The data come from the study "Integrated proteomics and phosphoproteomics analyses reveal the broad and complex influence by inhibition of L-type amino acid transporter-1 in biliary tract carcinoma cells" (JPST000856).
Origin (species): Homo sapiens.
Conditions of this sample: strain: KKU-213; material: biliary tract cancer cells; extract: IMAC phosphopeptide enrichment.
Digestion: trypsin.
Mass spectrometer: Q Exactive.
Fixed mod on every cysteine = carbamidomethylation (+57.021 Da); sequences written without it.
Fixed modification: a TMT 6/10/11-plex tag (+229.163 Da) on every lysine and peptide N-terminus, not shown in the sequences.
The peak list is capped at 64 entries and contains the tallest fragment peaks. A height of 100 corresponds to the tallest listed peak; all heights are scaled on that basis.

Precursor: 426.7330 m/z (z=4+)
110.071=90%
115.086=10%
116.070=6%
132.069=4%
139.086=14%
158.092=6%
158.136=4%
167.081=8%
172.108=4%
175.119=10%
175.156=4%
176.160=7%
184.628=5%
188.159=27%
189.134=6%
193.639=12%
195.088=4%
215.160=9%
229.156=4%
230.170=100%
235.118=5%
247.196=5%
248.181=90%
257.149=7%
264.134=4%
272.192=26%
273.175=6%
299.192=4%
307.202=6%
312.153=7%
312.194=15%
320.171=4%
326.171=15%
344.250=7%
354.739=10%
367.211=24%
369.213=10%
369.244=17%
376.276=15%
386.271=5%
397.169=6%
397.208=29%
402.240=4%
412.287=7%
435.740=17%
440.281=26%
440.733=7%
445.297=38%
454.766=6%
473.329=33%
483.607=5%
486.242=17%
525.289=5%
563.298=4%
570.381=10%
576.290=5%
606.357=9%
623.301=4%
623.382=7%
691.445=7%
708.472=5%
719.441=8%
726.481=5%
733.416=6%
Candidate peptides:
  RAPT(+79.97)VHEMPK (98%)
Mods: phosphorylation on T4
Elemental formula: C66[13C]8H125N18[15N]2O21PS
Theoretical neutral mass: 1702.8996 Da
Precursor mass error: +2.0 ppm
Bond coverage: 6 of 9
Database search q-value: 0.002
Protein match: Piercer of microtubule wall 1 protein (PIERCE1, Q5BN46)
Protein positions: 66-75
Taxon: Homo sapiens
Fragment assignments:
| m/z | ion |
|---|---|
| 110.071 | immonium H |
| 193.639 | b1++ |
| 229.156 | b2++ |
| 230.170 | whole tag |
| 367.211 | y4++ |
| 376.276 | y1 |
| 386.271 | b1 |
| 402.240 | p-H3PO4++++ |
| 435.740 | y5++ |
| 440.281 | b2-NH3 |
| 473.329 | y2 |
| 733.416 | y4 |